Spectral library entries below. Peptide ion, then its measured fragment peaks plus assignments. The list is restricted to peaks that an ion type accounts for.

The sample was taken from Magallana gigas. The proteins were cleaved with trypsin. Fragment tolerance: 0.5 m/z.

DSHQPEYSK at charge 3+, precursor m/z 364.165
175.16   17 [a2]
263.80   14 [y4²⁺]
312.33   30 [y5²⁺]
347.75   48 [b6²⁺]
358.19   100 [precursor-H2O³⁺]
397.26   56 [y3]
398.31   12 [y3 M+1]
429.42   13 [b7²⁺]
468.14   30 [b4]
488.39   30 [y8²⁺]
526.30   27 [y4]
Confidence: 99%

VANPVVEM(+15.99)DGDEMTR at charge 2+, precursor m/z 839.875
407.37   5 [y3]
464.27   7 [b5-NH3]
481.34   8 [b5]
536.20   7 [y4]
537.32   2 [y4 M+1]
563.33   9 [b6-NH3]
580.38   9 [b6]
581.36   3 [b6 M+1]
698.06   100 [y12²⁺]
708.44   4 [y6]
709.39   7 [b7]
755.07   53 [y13²⁺]
823.32   8 [y7]
831.14   19 [precursor-H2O²⁺]
970.46   14 [y8]
971.45   7 [b9]
972.43   4 [b9 M+1]
1081.43   4 [y9-H2O]
1099.41   37 [y9]
1100.40   19 [y9 M+1]
1143.51   3 [b11]
1198.49   14 [y10]
1272.57   3 [b12]
1394.60   17 [y12]
1395.65   12 [y12 M+1]
Confidence: 99%

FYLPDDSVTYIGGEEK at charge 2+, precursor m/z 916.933
283.22   10 [a2]
311.23   18 [b2]
424.27   14 [b3]
425.32   3 [b3 M+1]
519.30   16 [y5]
520.28   4 [y5 M+1]
632.43   9 [y6]
633.43   3 [y6 M+1]
636.40   4 [b5]
705.60   100 [y13²⁺]
751.45   4 [b6]
762.11   85 [y14²⁺]
795.42   9 [y7]
896.49   22 [y8]
897.49   9 [y8 M+1]
937.54   3 [b8]
1038.45   5 [b9]
1082.54   9 [y10]
1083.55   5 [y10 M+1]
1197.57   5 [y11]
1201.55   4 [b10]
1296.60   4 [b11-H2O]
1314.65   10 [b11]
1315.69   9 [b11 M+1]
1409.63   78 [y13]
1410.64   69 [y13 M+1]
1522.78   6 [y14]
1523.77   5 [y14 M+1]
Confidence: 99%